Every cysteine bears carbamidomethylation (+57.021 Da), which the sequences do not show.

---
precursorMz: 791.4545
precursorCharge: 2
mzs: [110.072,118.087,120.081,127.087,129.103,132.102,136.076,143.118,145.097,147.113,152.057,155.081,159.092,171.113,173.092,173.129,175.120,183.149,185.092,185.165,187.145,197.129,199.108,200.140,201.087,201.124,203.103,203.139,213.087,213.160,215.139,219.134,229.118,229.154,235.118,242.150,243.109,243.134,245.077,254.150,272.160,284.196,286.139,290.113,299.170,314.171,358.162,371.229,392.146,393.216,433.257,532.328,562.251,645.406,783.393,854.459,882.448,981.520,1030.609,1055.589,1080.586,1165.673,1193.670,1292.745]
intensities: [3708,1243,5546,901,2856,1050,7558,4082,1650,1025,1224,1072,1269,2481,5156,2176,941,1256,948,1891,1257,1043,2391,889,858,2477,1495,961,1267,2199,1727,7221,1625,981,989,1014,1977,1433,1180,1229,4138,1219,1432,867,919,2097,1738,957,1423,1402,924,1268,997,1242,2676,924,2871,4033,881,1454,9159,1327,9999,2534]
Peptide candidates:
* YSGLQPHVVVLVATV (0.99)
Formula: C74H120N18O20 | Mass error: +1.1 ppm | Species: Mus musculus | Precursor neutral mass: 1580.894 Da | Cleavage: one end was not made by the enzyme
Peak labels: 1193.670 b11 | 1080.586 b10 | 136.076 immonium Y | 219.134 y2 | 173.092 int. AT | 272.160 y3-H2O | 143.118 int. GL-CO | 981.520 b9 | 110.072 immonium H | 882.448 b8 | 1292.745 b12 | 171.113 int. GL | 201.124 y2-H2O | 213.160 int. VL | 185.165 int. VL-CO | 145.097 int. AT-CO | 1165.673 a11 | 532.328 int. PHVVV | 118.087 y1 | 645.406 int. PHVVVL | 284.196 int. LVA | 155.081 int. AT-H2O | 242.150 int. LQ | 235.118 int. PH | 371.229 y4-H2O | 433.257 int. PHVV | 854.459 a8 | 299.170 int. GLQ | 290.113 b3-H2O

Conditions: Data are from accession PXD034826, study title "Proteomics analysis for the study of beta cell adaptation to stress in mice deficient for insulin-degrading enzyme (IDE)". Material from Mus musculus was analysed. Proteolytic enzyme: trypsin. Acquisition instrument: timsTOF. Charge deconvolution was applied to those fragments whose charge was readable.